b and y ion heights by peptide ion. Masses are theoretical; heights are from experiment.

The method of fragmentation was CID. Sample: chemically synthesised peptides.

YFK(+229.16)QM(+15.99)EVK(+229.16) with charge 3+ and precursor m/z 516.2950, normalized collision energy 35
311.14 110 b2
334.70 70 b3++
376.28 999 y1
398.73 160 b4++
440.24 210 y5++
472.25 480 b5++
475.34 609 y2
536.77 210 b6++
586.30 260 b7++
604.39 639 y3
618.87 849 y6++
668.40 240 b3
692.41 20 y7++
751.42 170 y4
796.46 120 b4
879.48 10 y5

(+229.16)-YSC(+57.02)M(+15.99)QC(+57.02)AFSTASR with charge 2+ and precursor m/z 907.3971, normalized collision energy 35
333.19 250 y3
393.23 999 b1
434.24 350 y4
450.21 50 y8++
480.27 500 b2
521.27 599 y5
587.75 150 y10++
640.30 450 b3
668.34 699 y6
739.37 549 y7
787.33 400 b4
915.39 100 b5
1027.46 599 y9
1075.42 350 b6
1146.46 749 b7
1174.50 250 y10
1293.53 699 b8
1334.53 400 y11
1380.56 200 b9
1421.56 899 y12
1481.61 150 b10
1552.64 100 b11
1639.68 400 b12

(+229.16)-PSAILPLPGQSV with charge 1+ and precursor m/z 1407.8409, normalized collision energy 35
414.26 60 b2
485.29 240 b3
487.25 110 y5
598.38 569 b4
600.34 10 y6
697.39 80 y7
711.46 999 b5
808.51 150 b6
810.47 80 y8
921.60 899 b7
1018.65 10 b8
1075.67 30 b9
1203.73 210 b10
1290.76 110 b11

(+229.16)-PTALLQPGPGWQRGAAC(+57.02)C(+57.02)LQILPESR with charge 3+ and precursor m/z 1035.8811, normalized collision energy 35
428.27 70 b2
488.25 80 y4
499.31 150 b3
558.30 10 y9++
601.33 70 y5
612.39 190 b4
714.41 40 y6
725.48 230 b5
737.86 10 y13++
816.46 40 b13++
842.47 30 y7
853.53 519 b6
879.94 10 y15++
880.49 30 b15++
916.01 50 b16++
950.59 50 b7
955.56 30 y8
972.98 40 y16++
996.03 80 b17++
1007.61 70 b8
1050.02 60 y18++
1076.04 40 b18++
1078.53 40 y19++
1104.66 20 b9
1115.59 30 y9
1127.05 999 y20++
1132.59 50 b19++
1161.68 20 b10
1191.08 140 y21++
1196.61 300 b20++
1247.63 330 y22++
1253.16 280 b21++
1275.62 30 y10
1304.17 300 y23++
1309.70 440 b22++
1339.69 110 y24++
1346.66 40 y11
1347.76 40 b11
1390.21 70 y25++
1417.69 30 y12
1422.75 410 b24++
1466.26 100 b25++
1474.71 769 y13
1475.82 599 b12
1831.02 10 b16

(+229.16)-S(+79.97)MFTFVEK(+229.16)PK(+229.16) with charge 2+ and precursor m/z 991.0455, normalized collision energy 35
376.28 220 y1
397.17 40 b1
473.33 500 y2
528.21 30 b2
529.85 40 y5++
603.39 20 y6++
653.91 30 y7++
675.28 90 b3
727.44 70 y8++
754.88 40 b8++
776.33 20 b4
792.96 130 y9++
803.41 999 b9++
830.59 320 y3
923.39 30 b5
959.63 330 y4
1022.46 70 b6
1058.70 150 y5
1151.50 160 b7
1205.77 140 y6
1306.81 100 y7
1453.88 60 y8
1508.76 120 b8
1584.92 60 y9
1605.82 10 b9

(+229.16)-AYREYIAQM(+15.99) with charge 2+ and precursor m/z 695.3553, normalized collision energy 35
513.28 200 b6++
612.83 999 b8++
620.37 200 b3
641.30 200 y5
749.41 100 b4
1025.56 200 b6
1096.60 200 b7
1224.66 100 b8

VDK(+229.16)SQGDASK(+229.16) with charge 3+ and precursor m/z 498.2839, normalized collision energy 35
215.10 30 b2
267.68 10 y3++
286.68 50 b3++
330.20 60 b4++
353.70 40 y5++
376.28 559 y1
394.23 310 b5++
417.73 90 y6++
422.74 70 b6++
461.25 100 y7++
463.31 999 y2
480.25 709 b7++
515.77 220 b8++
534.34 500 y3
559.29 130 b9++
572.36 180 b3
639.87 80 y8++
649.37 210 y4
659.39 100 b4
697.39 40 y9++
706.39 709 y5
787.45 50 b5
834.45 10 y6
844.47 10 b6

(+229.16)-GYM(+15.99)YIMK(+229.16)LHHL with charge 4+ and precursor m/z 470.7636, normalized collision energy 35
136.08 20 y3+++
269.16 50 y2
336.54 30 y6+++
374.23 50 y7+++
406.22 220 y3
428.59 70 y8+++
438.78 120 y5++
450.26 200 b2
504.30 999 y6++
519.30 20 y4
537.96 40 b9+++
560.85 390 y7++
583.65 130 b10+++
597.29 200 b3
642.38 380 y8++
681.37 30 b7++
760.35 190 b4
873.44 10 b5

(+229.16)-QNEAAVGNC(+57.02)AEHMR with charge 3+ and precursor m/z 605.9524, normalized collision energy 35
175.12 50 y1
222.11 20 y3++
286.63 20 y4++
306.16 160 y2
322.15 20 y5++
358.23 80 b1
402.17 110 y6++
443.22 160 y3
459.19 120 y7++
472.27 110 b2
487.70 420 y8++
537.23 410 y9++
572.26 160 y4
572.75 370 y10++
601.31 360 b3
643.30 260 y5
672.35 350 b4
729.81 60 y13++
743.39 999 b5
755.85 340 b12++
803.33 200 y6
821.37 230 b13++
842.46 390 b6
899.48 120 b7
917.37 140 y7
974.39 480 y8
1013.52 60 b8
1073.46 80 y9
1144.50 30 y10
1373.63 20 b11

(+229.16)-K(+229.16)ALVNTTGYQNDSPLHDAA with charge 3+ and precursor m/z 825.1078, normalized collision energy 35
294.22 30 b1++
329.74 40 b2++
386.28 60 b3++
413.18 80 y4
435.81 70 b4++
492.83 100 b5++
526.26 30 y5
534.24 60 y10++
543.36 100 b6++
587.43 80 b1
593.88 130 b7++
615.77 20 y11++
622.39 150 b8++
623.31 150 y6
644.28 20 y12++
658.47 50 b2
694.81 60 y13++
703.92 150 b9++
710.35 180 y7
745.33 80 y14++
767.95 140 b10++
771.55 999 b3
802.35 50 y15++
851.89 20 y16++
870.62 100 b4
882.49 470 b12++
908.43 30 y17++
926.00 460 b13++
939.42 50 y9
943.95 50 y18++
974.53 60 b14++
984.66 100 b5
1031.07 390 b15++
1067.48 20 y10
1085.71 50 b6
1099.60 50 b16++
1157.12 50 b17++
1186.76 30 b7
1230.54 20 y11
1243.78 30 b8
1287.56 50 y12
1388.61 20 y13
1406.84 20 b9
1489.66 10 y14
1603.70 20 y15

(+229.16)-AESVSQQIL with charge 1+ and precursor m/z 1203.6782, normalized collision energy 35
430.25 80 b2
517.28 100 b3
588.34 50 y5
616.35 190 b4
703.38 110 b5
831.44 240 b6
959.50 839 b7
1072.58 999 b8

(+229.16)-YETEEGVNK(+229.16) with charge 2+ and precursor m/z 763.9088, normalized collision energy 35
376.28 340 y1
393.23 320 b1
490.32 440 y2
522.28 679 b2
589.39 130 y3
623.32 240 b3
646.41 999 y4
752.37 330 b4
775.45 360 y5
881.41 699 b5
904.49 260 y6
938.43 280 b6
1005.54 689 y7
1037.50 360 b7
1134.58 340 y8
1151.54 240 b8

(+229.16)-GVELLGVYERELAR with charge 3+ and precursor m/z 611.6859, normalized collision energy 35
175.12 40 y1
246.16 30 y2
287.19 40 b1
322.70 280 y5++
359.24 170 y3
386.26 70 b2
387.22 30 y6++
468.75 30 y7++
488.28 140 y4
515.30 380 b3
518.28 30 y8++
546.79 70 y9++
603.34 20 y10++
628.39 450 b4
644.38 30 y5
659.88 240 y11++
673.39 160 b10++
724.40 230 y12++
737.91 190 b11++
741.47 150 b5
773.43 20 y6
773.93 70 y13++
794.45 470 b12++
798.49 420 b6
829.97 999 b13++
897.56 180 b7
936.49 30 y7
1060.62 30 b8
1092.58 10 y9
1189.67 90 b9